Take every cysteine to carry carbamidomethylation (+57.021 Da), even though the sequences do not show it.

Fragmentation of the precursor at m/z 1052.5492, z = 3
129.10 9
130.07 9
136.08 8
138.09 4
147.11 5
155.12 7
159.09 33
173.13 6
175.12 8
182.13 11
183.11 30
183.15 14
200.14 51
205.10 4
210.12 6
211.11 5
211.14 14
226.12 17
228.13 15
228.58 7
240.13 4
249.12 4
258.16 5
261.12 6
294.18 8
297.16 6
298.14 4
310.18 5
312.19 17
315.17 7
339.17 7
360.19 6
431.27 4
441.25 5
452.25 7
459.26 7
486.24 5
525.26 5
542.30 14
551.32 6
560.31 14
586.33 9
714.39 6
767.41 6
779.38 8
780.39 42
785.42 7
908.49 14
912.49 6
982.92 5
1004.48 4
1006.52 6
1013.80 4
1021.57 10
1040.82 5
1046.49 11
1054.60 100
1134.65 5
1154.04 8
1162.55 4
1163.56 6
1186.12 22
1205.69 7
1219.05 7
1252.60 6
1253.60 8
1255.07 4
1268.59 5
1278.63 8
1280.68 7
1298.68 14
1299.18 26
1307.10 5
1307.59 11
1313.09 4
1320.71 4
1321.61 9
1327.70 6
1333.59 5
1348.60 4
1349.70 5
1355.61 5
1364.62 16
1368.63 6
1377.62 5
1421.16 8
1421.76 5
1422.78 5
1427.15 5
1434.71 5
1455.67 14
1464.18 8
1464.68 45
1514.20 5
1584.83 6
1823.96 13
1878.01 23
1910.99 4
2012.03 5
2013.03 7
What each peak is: [(129.10, "y1-H2O"), (136.08, "imm. Y"), (147.11, "y1"), (183.15, "a2"), (211.11, "y3-NH3^2"), (211.14, "b2"), (240.13, "internal PAA"), (294.18, "b3-H2O"), (310.18, "y2"), (312.19, "b3"), (360.19, "internal PYV"), (431.27, "a4"), (441.25, "b4-H2O"), (459.26, "b4"), (486.24, "internal PQPY"), (525.26, "y4"), (542.30, "b5-H2O"), (560.31, "b5"), (767.41, "b7-H2O"), (780.39, "y7"), (785.42, "b7"), (908.49, "y8"), (912.49, "y17^2"), (1006.52, "y19^2"), (1021.57, "y9"), (1134.65, "y10"), (1186.12, "y22^2"), (1205.69, "y11"), (1280.68, "b24^2"), (1298.68, "y24^2"), (1299.18, "y24^2 M+1"), (1320.71, "y12"), (1421.76, "y13"), (1584.83, "y14"), (1823.96, "y17"), (1910.99, "y18"), (2012.03, "y19"), (2013.03, "y19 M+1")]
Candidate peptides:
1. PLTFTPQPYVTSPAAYTDALLKPSASQYK: 99%
PTMs: none | Explained intensity: 35% | Backbone bonds with an ion: 20 of 28 | Protein: Centrosome-associated protein 350 (CEP350, Q5VT06) | Precursor neutral mass: 3154.626 Da | Stretches of unproven order: P1-L2, P6-Q7, P8-V10, P13-A15, P23-S24, S26-Q27

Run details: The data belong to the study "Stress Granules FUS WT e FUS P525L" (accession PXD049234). The material is from Homo sapiens. Experimental condition: material: stress granule immunoprecipitate; genotype: FUS P525L; treatment: anti-GFP pull-down (GFP-G3BP1); stress: sodium arsenite 0.5 mM. Digestion enzyme: trypsin. Which instrument and fragmentation? Orbitrap Exploris 480 and HCD.